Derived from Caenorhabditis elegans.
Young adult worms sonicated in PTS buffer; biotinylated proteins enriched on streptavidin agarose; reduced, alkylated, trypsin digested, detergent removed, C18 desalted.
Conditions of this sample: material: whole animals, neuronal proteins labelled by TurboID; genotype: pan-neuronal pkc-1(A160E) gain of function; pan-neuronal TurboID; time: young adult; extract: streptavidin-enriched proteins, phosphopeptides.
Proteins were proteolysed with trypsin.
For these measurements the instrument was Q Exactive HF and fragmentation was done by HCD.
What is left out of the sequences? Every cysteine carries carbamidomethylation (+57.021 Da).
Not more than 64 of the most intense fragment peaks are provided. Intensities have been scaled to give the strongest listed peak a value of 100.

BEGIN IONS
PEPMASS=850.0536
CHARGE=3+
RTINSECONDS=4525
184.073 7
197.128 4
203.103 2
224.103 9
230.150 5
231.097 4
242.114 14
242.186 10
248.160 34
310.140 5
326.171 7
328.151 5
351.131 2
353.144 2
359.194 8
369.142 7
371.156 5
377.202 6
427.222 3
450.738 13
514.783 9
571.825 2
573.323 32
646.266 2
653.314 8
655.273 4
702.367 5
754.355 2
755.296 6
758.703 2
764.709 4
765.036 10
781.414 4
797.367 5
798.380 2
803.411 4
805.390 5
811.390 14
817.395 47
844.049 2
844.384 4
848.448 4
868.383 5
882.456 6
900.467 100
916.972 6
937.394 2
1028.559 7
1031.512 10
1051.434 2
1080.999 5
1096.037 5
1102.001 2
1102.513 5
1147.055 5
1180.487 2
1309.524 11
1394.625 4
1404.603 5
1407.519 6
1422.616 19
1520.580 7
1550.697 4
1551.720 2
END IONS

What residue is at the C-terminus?
Lysine (K)

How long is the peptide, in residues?
23 residues.

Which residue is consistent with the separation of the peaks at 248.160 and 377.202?
Here the gap is 129.042, a match for glutamate (E) with its residue mass of 129.043.

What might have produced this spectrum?
GTTEGGDHLS(+79.97)NEELKPTEPVETK
Conf.: very high, 99%
Alternatives: none

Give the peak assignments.
248.160: y2, 377.202: y3, 573.323: y5, 702.367: y6, 803.411: y7, 900.467: y8, 450.738: y8 2+, 1028.559: y9, 514.783: y9 2+, 797.367: y21 3+, 755.296: b8, 868.383: b9, 1407.519: b13, 1520.580: b14, 230.150: y2-H2O, 359.194: y3-H2O, 882.456: y8-H2O, 848.448: y15-H3PO4 2+, 916.972: y16-H3PO4 2+, 1031.512: y19-H3PO4 2+, 1096.037: y20-H3PO4 2+, 242.114: b3-H2O, 371.156: b4-H2O, 369.142: b8-H2O 2+, 937.394: b10-H3PO4, 1051.434: b11-H3PO4, 1180.487: b12-H3PO4, 1309.524: b13-H3PO4, 655.273: b13-H3PO4 2+, 1422.616: b14-H3PO4, 1550.697: b15-H3PO4, 1102.001: b21-H3PO4 2+, 817.395: precursor-H3PO4 3+, 844.049: precursor-H2O 3+, 844.384: precursor-NH3 3+, 197.128: internal-PV, 203.103: internal-TT, 231.097: internal-TE, 242.186: internal-LK, 310.140: internal-PTE-H2O, 326.171: internal-EPV, 328.151: internal-PTE, 427.222: internal-TEPV, 653.314: internal-PTEPVE